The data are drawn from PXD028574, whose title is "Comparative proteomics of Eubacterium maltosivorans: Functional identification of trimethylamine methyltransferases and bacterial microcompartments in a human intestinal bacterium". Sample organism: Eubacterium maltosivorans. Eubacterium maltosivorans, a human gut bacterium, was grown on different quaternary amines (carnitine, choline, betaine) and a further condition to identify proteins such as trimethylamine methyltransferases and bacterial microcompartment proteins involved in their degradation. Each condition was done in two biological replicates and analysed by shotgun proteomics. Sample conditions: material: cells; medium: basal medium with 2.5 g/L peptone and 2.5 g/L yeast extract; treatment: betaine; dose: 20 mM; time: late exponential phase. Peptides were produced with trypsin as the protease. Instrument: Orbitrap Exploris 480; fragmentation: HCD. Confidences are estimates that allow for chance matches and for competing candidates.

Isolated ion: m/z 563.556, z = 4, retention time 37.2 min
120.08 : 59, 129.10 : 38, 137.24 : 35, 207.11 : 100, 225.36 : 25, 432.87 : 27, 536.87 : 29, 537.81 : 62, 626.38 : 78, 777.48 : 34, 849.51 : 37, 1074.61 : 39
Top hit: VLKEVGVSFDCPEALEIFKK
Assignment confidence: 0.60
Also possible: other (0.40)
Precursor neutral mass: 2250.195 Da
Ion assignments: b(6) at 626.38 | y(9)^2 at 537.81 | immonium F at 120.08 | y(9) at 1074.61 | y(1)-H2O at 129.10 | y(6) at 777.48